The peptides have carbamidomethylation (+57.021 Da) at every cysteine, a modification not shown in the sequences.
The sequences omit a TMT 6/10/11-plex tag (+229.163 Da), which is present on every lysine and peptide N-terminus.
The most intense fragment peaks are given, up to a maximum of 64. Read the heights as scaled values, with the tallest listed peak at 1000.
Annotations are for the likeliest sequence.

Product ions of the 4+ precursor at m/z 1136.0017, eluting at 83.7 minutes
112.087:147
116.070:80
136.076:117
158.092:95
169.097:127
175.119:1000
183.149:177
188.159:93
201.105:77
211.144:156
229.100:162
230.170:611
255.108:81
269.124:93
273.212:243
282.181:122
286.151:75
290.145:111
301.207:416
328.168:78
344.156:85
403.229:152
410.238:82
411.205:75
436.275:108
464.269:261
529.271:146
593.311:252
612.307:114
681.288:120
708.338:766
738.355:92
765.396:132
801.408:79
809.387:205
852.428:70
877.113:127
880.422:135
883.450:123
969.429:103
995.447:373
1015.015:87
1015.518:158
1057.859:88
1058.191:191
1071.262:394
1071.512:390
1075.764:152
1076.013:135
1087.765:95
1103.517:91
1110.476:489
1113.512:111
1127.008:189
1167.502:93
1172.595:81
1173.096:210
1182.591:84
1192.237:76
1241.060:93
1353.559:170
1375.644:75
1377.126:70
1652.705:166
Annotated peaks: 175.12 [y1] | 708.34 [b4] | 230.17 [cleaved tag] | 1110.48 [b8] | 301.21 [b1] | 995.45 [b7] | 464.27 [b2] | 593.31 [b3] | 273.21 [a1] | 809.39 [b5] | 1127.01 [b19++] | 183.15 [internal PL-CO] | 1353.56 [b11] | 1652.71 [b14] | 229.10 [internal PM] | 211.14 [internal PL] | 403.23 [y3] | 112.09 [Imm-R-NH3] | 529.27 [y5-H3PO4] | 880.42 [b6] | 169.10 [internal PA] | 282.18 [internal APL] | 136.08 [Imm-Y] | 290.15 [y2] | 436.28 [a2] | 969.43 [b16++] | 158.09 [y1-NH3] | 1167.50 [b9] | 1241.06 [b21++] | 410.24 [internal PLAQ] | 328.17 [internal PMV] | 201.11 [internal PM-CO] | 286.15 [internal ER] | 852.43 [a6]
Putative peptide: AYEDTADDGGELADERPAFPMVTAPLAQPERGS(+79.97)M(+15.99)GS(+79.97)LDR
Assignment confidence: weak
Could also be: AYEDTADDGGELADERPAFPMVT(+79.97)APLAQPERGSM(+15.99)GS(+79.97)LDR (very weak); AYEDTADDGGELADERPAFPM(+15.99)VTAPLAQPERGS(+79.97)MGS(+79.97)LDR (very weak)
The doubt is over which residue is modified.
From protein: Splicing regulator ARVCF (ARVCF, O00192)
Location: 300-338
Measured neutral mass: 4539.978 Da

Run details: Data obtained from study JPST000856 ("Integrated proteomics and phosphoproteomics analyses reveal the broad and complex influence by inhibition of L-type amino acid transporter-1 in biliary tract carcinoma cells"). The sample was taken from Homo sapiens. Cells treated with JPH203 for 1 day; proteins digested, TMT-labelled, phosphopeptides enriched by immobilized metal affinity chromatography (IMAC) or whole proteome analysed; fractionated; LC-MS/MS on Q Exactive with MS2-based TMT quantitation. Peptides were produced with trypsin as the protease. For these measurements the instrument was Q Exactive.